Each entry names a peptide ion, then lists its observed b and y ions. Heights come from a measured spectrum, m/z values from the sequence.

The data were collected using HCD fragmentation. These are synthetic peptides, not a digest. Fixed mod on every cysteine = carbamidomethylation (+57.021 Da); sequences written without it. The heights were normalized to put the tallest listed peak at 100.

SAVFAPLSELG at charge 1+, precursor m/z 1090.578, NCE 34
159.076	18	b2
189.123	29	y2
258.145	100	b3
405.213	36	b4
476.250	31	b5
518.282	3	y5
573.303	11	b6
615.335	90	y6
686.372	13	y7
686.387	13	b7
773.419	2	b8
902.462	2	b9

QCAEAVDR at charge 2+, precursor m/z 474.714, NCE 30
175.119	45	y1
289.096	12	b2
290.146	22	y2
389.214	28	y3
460.251	67	y4
589.294	48	y5
660.331	100	y6
820.362	12	y7

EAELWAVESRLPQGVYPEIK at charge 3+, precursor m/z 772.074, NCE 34
147.113	42	y1
201.087	43	b2
260.197	59	y2
330.130	76	b3
443.214	12	b4
486.292	100	y4
515.782	7	y9++
629.293	11	b5
649.356	29	y5
693.891	19	y12++
700.330	10	b6
758.412	37	y13++
805.445	10	y7
807.946	35	y14++
843.465	67	y15++
933.504	14	y8
936.504	54	y16++
993.046	9	y17++
1030.557	21	y9

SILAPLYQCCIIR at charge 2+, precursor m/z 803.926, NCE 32
175.119	7	y1
201.123	61	b2
288.203	4	y2
314.207	56	b3
385.245	7	b4
401.287	2	y3
425.207	1	y6++
482.297	1	b5
506.739	2	y7++
561.318	3	y4
563.281	1	y8++
595.381	1	b6
611.807	43	y9++
647.326	7	y10++
721.348	11	y5
849.407	17	y6
1012.470	30	y7
1125.554	10	y8
1206.565	1	b10
1222.607	100	y9
1293.644	15	y10
1406.728	6	y11

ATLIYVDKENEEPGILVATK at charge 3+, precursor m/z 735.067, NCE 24
147.113	2	y1
173.092	8	b2
248.160	2	y2
286.176	14	b3
319.198	7	y3
399.260	22	b4
399.758	41	y8++
418.266	4	y4
464.279	1	y9++
531.350	6	y5
562.324	6	b5
574.303	1	b10++
638.825	6	b11++
644.434	1	y6
661.392	3	b6
701.456	7	y7
703.346	3	b12++
714.391	5	y13++
771.904	15	y14++
776.419	2	b7
780.383	1	b14++
798.508	67	y8
821.438	29	y15++
836.925	1	b15++
902.970	100	y16++
927.551	8	y9
959.512	34	y17++
1016.054	14	y18++
1033.556	1	b9
1056.594	2	y10
1147.599	2	b10
1170.636	2	y11
1276.642	4	b11
1299.679	2	y12
1405.685	8	b12

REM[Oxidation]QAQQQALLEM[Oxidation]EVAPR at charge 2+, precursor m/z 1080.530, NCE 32
175.119	18	y1
272.172	46	y2
286.151	13	b2
343.209	30	y3
442.277	100	y4
544.251	18	b9++
571.320	25	y5
600.793	13	b10++
632.282	13	b5
657.335	17	b11++
718.355	34	y6
847.398	11	y7
1087.495	11	b9
1200.579	18	b10
1442.706	26	b12

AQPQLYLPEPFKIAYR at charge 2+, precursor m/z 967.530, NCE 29
175.119	5	y1
200.103	7	b2
409.219	5	y3
425.214	3	b4
522.303	3	y4
538.298	8	b5
617.353	4	y10++
650.398	3	y5
701.362	9	b6
755.427	6	y12++
814.446	7	b7
867.983	100	y14++
894.520	13	y7
1023.562	3	y8
1120.615	85	y9
1233.699	22	y10
1396.762	24	y11
1509.846	11	y12
1734.958	8	y14

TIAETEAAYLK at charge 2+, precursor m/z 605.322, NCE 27
147.113	3	y1
215.139	67	b2
260.197	3	y2
286.176	13	b3
398.216	1	y7++
415.219	4	b4
423.260	6	y3
462.737	1	y8++
494.297	4	y4
498.256	2	y9++
516.266	1	b5
554.798	1	y10++
565.334	6	y5
645.309	1	b6
694.377	7	y6
716.346	1	b7
787.383	1	b8
795.425	19	y7
924.467	17	y8
950.447	1	b9
995.504	100	y9
1063.531	1	b10
1108.589	1	y10

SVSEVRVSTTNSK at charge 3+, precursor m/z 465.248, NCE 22
147.113	1	y1
187.108	9	b2
234.145	1	y2
274.140	1	b3
329.680	1	b6++
422.730	1	b8++
446.746	1	y8++
449.235	1	y4
496.280	3	y9++
550.283	1	y5
560.801	3	y10++
604.318	100	y11++
637.315	1	y6
653.852	1	y12++
658.352	1	b6
736.384	1	y7

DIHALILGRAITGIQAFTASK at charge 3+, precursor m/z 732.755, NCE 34
147.113	27	y1
219.111	2	b4++
229.118	7	b2
234.145	49	y2
305.182	28	y3
366.177	100	b3
406.230	29	y4
437.214	51	b4
495.298	6	b9++
530.817	9	b10++
550.298	23	b5
553.298	12	y5
587.359	5	b11++
624.335	11	y6
637.883	5	b12++
663.382	12	b6
666.393	13	b13++
710.899	14	y14++
722.935	8	b14++
752.394	7	y7
767.441	22	y15++
776.466	6	b7
786.965	13	b15++
822.483	8	b16++
823.983	35	y16++
833.488	2	b8
865.478	2	y8
880.525	52	y17++
916.044	69	y18++
922.499	6	y9
984.573	11	y19++
1023.547	8	y10
1060.626	3	b10
1173.710	3	b11

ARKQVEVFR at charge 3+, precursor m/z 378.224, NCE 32
175.119	100	y1
228.146	20	b2
242.653	11	b4++
322.187	46	y2
325.187	5	y5++
356.240	45	b3
421.256	74	y3
484.299	36	b4
550.298	94	y4
649.367	26	y5